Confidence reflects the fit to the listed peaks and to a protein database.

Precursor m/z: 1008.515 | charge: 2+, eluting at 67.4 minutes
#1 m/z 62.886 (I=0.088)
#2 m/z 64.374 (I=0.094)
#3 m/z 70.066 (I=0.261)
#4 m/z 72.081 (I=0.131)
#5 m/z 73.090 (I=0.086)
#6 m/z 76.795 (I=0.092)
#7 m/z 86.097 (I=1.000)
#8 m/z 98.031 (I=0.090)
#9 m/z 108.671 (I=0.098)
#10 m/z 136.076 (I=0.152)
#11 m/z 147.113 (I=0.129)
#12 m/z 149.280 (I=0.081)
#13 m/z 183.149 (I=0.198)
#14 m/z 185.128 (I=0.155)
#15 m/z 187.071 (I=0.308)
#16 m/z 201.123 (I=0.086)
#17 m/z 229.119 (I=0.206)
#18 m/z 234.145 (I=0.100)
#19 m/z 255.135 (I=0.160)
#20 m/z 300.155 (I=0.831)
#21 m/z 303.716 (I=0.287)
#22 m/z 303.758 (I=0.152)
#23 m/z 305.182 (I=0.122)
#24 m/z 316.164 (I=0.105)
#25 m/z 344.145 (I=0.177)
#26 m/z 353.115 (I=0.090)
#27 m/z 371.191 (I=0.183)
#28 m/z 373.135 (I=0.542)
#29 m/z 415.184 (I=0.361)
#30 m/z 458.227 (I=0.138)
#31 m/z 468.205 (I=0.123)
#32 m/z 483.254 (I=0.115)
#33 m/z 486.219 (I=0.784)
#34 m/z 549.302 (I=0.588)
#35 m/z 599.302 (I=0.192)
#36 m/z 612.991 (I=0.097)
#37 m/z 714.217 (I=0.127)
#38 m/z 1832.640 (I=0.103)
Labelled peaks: immonium P (70.066); immonium L/I (86.097); y1 (147.113); internal AL (185.128); b2 (187.071); internal DI-CO (201.123); internal DI (229.119); y2 (234.145); b3 (300.155); y3 (305.182); internal PFA (316.164); internal DID (344.145); b4 (415.184); a5 (458.227); b5-H2O (468.205); b5 (486.219); y5 (549.302); b6 (599.302)
ID: ADIDALPIEEETGLPFASK
Match probability: 0.99
Mods: none | Formula: C90H142N20O32 | Monoisotopic mass: 2015.0099 Da | Protein: N-acetyldiaminopimelate deacetylase (R53137_KAKDMLNK_00164, A0ABM9MMJ2) | Species: Fructobacillus tropaeoli | Order not shown by the fragments: A1-D2, P7-L14, P15-F16

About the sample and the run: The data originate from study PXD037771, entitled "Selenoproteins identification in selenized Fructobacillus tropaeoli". Origin (species): Fructobacillus tropaeoli. The study examines how the lactic acid bacterium Fructobacillus tropaeoli CRL 2034 makes selenoproteins. Cells were grown with 0 or 5 ppm selenium, and their cell-free extracts were separated by size-exclusion chromatography with selenium detection by ICP-MS. The main selenium peak was then digested and analysed by shotgun proteomics. Sample details: strain: CRL 2034; material: cell-free extract; medium: MRSf; time: 24 h growth; extract: size-exclusion chromatography selenium peak fraction, trypsin digest. Digest: trypsin. Instrument = Q Exactive HF; fragmentation = HCD.